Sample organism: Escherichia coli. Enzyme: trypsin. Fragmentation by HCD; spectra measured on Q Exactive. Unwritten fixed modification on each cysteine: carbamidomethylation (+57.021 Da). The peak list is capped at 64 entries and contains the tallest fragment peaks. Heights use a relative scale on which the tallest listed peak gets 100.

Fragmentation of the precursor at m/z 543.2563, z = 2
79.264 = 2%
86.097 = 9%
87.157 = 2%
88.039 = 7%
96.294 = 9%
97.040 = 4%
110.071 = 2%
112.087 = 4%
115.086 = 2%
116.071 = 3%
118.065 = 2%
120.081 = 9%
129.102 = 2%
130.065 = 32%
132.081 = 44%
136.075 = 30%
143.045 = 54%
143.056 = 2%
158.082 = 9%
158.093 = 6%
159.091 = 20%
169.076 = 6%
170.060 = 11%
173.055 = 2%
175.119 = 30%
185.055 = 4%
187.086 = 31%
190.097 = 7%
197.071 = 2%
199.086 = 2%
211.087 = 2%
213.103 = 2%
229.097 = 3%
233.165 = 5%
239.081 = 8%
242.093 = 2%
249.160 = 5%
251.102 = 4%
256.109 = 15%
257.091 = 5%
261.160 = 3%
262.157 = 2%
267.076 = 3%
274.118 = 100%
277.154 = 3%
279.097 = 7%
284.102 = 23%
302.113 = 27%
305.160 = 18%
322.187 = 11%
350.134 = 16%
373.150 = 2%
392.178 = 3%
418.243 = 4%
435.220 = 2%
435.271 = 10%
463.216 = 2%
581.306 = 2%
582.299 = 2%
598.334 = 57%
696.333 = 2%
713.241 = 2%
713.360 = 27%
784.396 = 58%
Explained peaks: 86.097 = imm L/I, 88.039 = a1, 112.087 = imm R-NH3, 120.081 = imm F, 136.075 = imm Y, 158.093 = y1-NH3, 159.091 = imm W, 175.119 = y1, 233.165 = int(LF-CO), 249.160 = int(YL-CO), 251.102 = int(DY-CO), 261.160 = int(LF), 274.118 = a2, 277.154 = int(YL), 279.097 = int(DY), 284.102 = b2-H2O, 302.113 = b2, 305.160 = y2-NH3, 322.187 = y2, 350.134 = int(ADY), 373.150 = b3, 392.178 = int(DYL), 418.243 = y3-NH3, 435.271 = y3, 463.216 = int(ADYL), 581.306 = y4-NH3, 598.334 = y4, 696.333 = y5-NH3, 713.360 = y5, 784.396 = y6
Assignment: DWADYLFR
Certainty: 99%
Calculated mass: 1084.4978 Da | Bonds covered: 6 of 7 | Species: Escherichia coli | Neutral mass: 1084.498 Da